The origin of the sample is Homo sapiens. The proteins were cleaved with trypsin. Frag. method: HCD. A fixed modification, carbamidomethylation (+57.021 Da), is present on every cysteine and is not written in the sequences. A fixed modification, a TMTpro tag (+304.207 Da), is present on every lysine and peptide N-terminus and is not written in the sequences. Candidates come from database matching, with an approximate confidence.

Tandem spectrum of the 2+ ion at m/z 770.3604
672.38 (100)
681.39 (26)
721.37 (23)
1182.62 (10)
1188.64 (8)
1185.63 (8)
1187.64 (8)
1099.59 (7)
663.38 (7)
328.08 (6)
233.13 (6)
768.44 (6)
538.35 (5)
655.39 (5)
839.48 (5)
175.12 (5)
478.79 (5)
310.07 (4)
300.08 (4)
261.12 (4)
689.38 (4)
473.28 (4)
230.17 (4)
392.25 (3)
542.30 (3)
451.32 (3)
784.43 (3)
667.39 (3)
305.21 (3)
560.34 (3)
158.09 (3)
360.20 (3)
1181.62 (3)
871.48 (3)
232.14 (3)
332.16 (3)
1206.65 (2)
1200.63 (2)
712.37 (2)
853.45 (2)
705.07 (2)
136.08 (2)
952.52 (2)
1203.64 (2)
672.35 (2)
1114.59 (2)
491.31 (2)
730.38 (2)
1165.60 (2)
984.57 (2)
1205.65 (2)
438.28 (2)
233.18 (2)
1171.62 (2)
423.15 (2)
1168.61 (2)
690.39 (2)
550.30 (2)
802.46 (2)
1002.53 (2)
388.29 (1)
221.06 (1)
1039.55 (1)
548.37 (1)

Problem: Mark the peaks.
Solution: 175.12 = y1 +R | 232.14 = y2 +G | 360.20 = y3 +Q | 473.28 = y4 +L | 392.25 = b1 +S | 491.31 = b2 +V | 158.09 = y1-NH3 | 542.30 = y5-H3PO4 | 655.39 = y6-H3PO4 | 784.43 = y7-H3PO4 | 560.34 = b3-H3PO4 | 689.38 = b4-H3PO4 | 802.46 = b5-H3PO4 | 721.37 = prec-H3PO4^2 | 305.21 = intact tag

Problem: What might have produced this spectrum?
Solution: SVS[+79.9663]ELS[+79.9663]LQGR (99%)

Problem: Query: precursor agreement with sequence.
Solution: Calculation gives m/z 770.3606, hence an error of -0.3 ppm.

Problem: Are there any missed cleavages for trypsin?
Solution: Zero.

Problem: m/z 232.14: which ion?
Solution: The signal at m/z 232.14 corresponds to y2, namely the last 2 residues (GR), charge 1+.